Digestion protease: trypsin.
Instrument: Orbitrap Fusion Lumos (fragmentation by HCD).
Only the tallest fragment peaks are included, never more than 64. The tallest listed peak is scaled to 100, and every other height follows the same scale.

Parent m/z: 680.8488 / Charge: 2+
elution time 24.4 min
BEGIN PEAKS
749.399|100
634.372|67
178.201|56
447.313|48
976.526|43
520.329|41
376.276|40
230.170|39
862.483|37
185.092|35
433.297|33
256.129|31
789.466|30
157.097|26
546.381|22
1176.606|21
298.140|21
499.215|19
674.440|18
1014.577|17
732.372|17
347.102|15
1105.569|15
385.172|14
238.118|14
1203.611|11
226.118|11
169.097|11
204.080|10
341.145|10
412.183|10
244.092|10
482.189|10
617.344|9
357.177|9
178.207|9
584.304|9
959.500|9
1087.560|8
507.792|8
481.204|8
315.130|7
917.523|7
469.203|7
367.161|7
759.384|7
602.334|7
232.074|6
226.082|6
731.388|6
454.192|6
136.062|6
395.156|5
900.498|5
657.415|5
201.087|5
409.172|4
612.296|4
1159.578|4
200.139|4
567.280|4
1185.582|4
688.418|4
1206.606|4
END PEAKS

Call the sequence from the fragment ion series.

The precursor ion (m/z 680.8488, charge 2+) has a neutral mass of 1359.683 Da.

y ions read from the C-terminal end; the starting point is water plus a proton (19.018):
y1 376.276: +357.258 = K(+229.16)
y2 433.297: +57.021 = G
y3 520.329: +87.032 = S
y4 634.372: +114.043 = N
y5 749.399: +115.027 = D
y6 862.483: +113.084 = L/I
y7 976.526: +114.043 = N
y8 1105.569: +129.043 = E
y9 1176.606: +71.037 = A
Step from the last y ion to MH+: 184.08 = possibly P + S (order not shown)

Reading the b ions from the N-terminus, with a proton (1.007) as the start:
b2 185.092: +184.085 = possibly P + S (order not shown)
b3 256.129: +71.037 = A
b4 385.172: +129.043 = E
b5 499.215: +114.043 = N
b6 612.296: +113.081 = L/I

These singly charged ions give only part of the sequence: {184.085}AENLDNSGK(+229.16). Any L could be I.

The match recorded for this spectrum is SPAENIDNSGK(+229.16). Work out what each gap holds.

SP weighs 184.085, for the gap of 184.085.
Peptide mass: 1359.683 Da (calculated).

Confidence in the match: 99%
Fragment annotation:
| m/z | ion |
|---|---|
| 749.399 | y5 |
| 634.372 | y4 |
| 976.526 | y7 |
| 520.329 | y3 |
| 376.276 | y1 |
| 230.170 | tag ion |
| 862.483 | y6 |
| 185.092 | b2 |
| 433.297 | y2 |
| 256.129 | b3 |
| 157.097 | a2 |
| 1176.606 | y9 |
| 298.140 | int(PAE) |
| 499.215 | b5 |
| 732.372 | y5-NH3 |
| 1105.569 | y8 |
| 385.172 | b4 |
| 238.118 | b3-H2O |
| 169.097 | int(PA) |
| 412.183 | int(PAEN) |
| 244.092 | int(EN) |
| 482.189 | b5-NH3 |
| 617.344 | y4-NH3 |
| 357.177 | a4 |
| 584.304 | a6 |
| 959.500 | y7-NH3 |
| 1087.560 | y8-H2O |
| 481.204 | b5-H2O |
| 315.130 | int(AEN) |
| 367.161 | b4-H2O |
| 226.082 | int(EN-H2O) |
| 731.388 | y5-H2O |
| 201.087 | int(AE) |
| 612.296 | b6 |
| 1159.578 | y9-NH3 |